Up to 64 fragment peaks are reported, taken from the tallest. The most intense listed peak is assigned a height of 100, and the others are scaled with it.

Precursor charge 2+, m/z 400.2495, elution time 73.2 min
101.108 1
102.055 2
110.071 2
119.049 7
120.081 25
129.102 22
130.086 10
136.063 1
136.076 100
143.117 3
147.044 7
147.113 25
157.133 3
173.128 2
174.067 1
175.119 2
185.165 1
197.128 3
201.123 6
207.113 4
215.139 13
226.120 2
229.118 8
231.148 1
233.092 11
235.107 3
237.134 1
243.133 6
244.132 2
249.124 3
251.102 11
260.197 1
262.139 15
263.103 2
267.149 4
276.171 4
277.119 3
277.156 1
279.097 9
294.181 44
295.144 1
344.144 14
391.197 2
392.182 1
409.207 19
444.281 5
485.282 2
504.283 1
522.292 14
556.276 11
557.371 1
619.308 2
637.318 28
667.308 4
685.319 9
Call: ELLPSIK (very low, 30%); alternatively ELIPSLK (very low, 30%); alternatively EIIPSLK (very low, 30%)
The I/L forms fit the peaks equally well.
Observed mass: 798.484 Da
Fragment ions for the first candidate:
147.113  y1
129.102  y1-H2O
522.292  b5-H2O
215.139  a2
130.086  y1-NH3
243.133  b2
444.281  y4
102.055  a1
557.371  y5
260.197  y2
101.108  K immonium

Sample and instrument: Peptides were generated by digestion with trypsin. Fragmentation used: HCD.